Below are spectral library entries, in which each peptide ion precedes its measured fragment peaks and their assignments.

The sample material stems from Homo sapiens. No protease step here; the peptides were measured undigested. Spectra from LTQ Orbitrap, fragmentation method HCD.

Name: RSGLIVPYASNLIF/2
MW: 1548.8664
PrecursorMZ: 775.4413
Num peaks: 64
110.071 29
120.080 55 immonium F
129.102 62
130.065 12
136.075 37 immonium Y
138.054 15
178.244 14
197.128 15
199.107 13
201.122 9
203.102 10
217.117 22
229.117 15
229.154 11
233.127 14
242.148 9
261.121 11
263.105 67
279.169 17 y2
332.158 17 int. PYA
362.227 19 b7 2+
469.760 8
478.669 8
479.225 9
479.277 12 b9 2+
527.328 11 b5
547.594 10
549.155 9
598.401 25 a6
608.380 12 b6-H2O
611.370 16
626.395 100 b6
636.357 24 b12 2+
646.318 14 int. PYASNL
646.845 8
667.666 10
678.861 9
706.841 8
757.377 12
797.532 11
801.670 8
831.984 10
875.997 9
886.512 14 b8
887.997 11
893.911 8
934.448 17
957.546 17 b9
958.292 8
961.028 11
988.885 9
1026.564 18 b10-H2O
1042.337 9
1044.572 18 b10
1092.345 9
1099.304 10
1158.624 43 b11
1179.569 9
1243.712 25 a12
1271.705 28 b12
1340.250 8
1394.684 9
1485.278 8
1521.211 9
Match confidence: near certain